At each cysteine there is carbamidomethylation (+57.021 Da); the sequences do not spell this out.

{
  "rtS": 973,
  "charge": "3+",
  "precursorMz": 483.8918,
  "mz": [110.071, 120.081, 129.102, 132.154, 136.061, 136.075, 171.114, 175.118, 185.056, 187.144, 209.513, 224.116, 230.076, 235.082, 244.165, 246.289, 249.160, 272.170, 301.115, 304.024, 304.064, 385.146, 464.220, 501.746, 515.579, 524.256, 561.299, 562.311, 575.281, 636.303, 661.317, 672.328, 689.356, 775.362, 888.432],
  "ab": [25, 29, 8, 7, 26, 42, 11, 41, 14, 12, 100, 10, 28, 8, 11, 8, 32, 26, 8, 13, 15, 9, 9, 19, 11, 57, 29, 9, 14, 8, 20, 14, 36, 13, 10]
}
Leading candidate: DNAFNLNHPHDR
Confidence in the match: secure
Close rivals: nothing close
Modified residues: none; Calculated mass: 1448.6545 Da; Share of listed intensity explained: 36%; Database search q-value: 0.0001; Source protein: Eukaryotic translation initiation factor 2A (TGME49_258740, A0A125YPB8); Species: Toxoplasma gondii; Residues whose order the peaks leave open: D1-N2, P9-D11
Ion assignments:
  110.071 immonium H
  120.081 immonium F
  175.118 y1
  230.076 b2
  301.115 b3
  501.746 y8 2+
  524.256 y4
  575.281 y9 2+
  661.317 y5
  775.362 y6
  888.432 y7

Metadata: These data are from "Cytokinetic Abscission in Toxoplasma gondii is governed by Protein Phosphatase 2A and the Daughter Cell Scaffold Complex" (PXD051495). Organism of origin: Toxoplasma gondii. Protein cleavage by trypsin. The instrument in this experiment was Q Exactive HF.